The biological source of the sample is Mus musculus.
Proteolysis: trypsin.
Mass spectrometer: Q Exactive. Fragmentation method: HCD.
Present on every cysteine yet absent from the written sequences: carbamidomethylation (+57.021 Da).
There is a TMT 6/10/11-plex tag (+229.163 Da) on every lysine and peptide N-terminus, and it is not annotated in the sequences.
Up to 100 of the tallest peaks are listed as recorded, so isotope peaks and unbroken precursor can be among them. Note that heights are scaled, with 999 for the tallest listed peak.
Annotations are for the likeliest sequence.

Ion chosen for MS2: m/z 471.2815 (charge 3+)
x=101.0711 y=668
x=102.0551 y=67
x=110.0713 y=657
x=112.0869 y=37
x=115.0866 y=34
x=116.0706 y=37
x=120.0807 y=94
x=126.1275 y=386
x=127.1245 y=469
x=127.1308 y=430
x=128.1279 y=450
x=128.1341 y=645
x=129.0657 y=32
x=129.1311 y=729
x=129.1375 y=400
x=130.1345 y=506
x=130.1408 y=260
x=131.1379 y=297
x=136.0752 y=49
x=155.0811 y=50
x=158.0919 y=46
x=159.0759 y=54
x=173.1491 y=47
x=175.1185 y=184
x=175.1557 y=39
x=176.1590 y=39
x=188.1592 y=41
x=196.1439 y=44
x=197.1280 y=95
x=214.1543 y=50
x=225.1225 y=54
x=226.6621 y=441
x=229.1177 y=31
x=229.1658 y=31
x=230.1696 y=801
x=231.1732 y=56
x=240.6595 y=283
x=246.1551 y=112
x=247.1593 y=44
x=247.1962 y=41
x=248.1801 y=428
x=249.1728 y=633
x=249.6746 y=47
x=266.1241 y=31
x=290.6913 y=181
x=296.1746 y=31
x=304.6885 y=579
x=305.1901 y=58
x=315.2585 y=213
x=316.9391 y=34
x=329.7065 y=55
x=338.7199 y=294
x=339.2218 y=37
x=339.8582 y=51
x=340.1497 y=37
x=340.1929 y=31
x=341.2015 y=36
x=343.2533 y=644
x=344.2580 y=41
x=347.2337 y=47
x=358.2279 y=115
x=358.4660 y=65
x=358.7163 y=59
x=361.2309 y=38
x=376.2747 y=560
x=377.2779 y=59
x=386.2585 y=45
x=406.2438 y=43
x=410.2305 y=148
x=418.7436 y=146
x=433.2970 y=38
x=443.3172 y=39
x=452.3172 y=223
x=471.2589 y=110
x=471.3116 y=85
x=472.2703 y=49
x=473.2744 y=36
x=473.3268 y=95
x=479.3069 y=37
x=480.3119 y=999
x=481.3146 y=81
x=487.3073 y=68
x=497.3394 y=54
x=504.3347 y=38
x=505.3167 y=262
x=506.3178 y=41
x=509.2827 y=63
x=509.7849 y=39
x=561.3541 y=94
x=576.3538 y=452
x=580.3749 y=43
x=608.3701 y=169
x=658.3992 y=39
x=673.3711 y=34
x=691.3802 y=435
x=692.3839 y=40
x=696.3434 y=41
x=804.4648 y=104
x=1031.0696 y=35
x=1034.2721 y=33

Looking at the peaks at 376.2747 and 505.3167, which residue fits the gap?
A residue mass of 129.0426, that of glutamate (E), matches the observed gap of 129.0420.

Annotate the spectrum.
y1 +K: 376.27
y2 +E: 505.32
y3 +A: 576.35
y4 +D: 691.38
y5 +L: 804.46
b1 +L: 343.25
b2 +H: 480.31
b2^2: 240.66
b3 +Q: 608.37
b3^2: 304.69
b4^2 +L: 361.23
b5^2 +D: 418.74
y2-18: 487.31
y4-18: 673.37
b3-17^2: 296.17
b5-17^2: 410.23
a1: 315.26
a2: 452.32
a3: 580.37
internal LD: 229.12
internal HQ: 266.12
immonium Q: 101.07
immonium E: 102.06
immonium H: 110.07
whole tag: 230.17
tag reporter: 126.13
tag reporter: 127.12
tag reporter: 127.13
tag reporter: 128.13
tag reporter: 128.13
tag reporter: 129.13
tag reporter: 129.14
tag reporter: 130.13
tag reporter: 130.14
tag reporter: 131.14
whole tag M+1: 231.17
b3^2 M+1: 305.19
b1 M+1: 344.26
y1 M+1: 377.28
b2 M+1: 481.31
y2 M+1: 506.32
y4 M+1: 692.38

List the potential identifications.
LHQLDAEK 99%

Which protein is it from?
Tripeptidyl-peptidase 2 (Tpp2, Q64514), residues 1073 to 1080.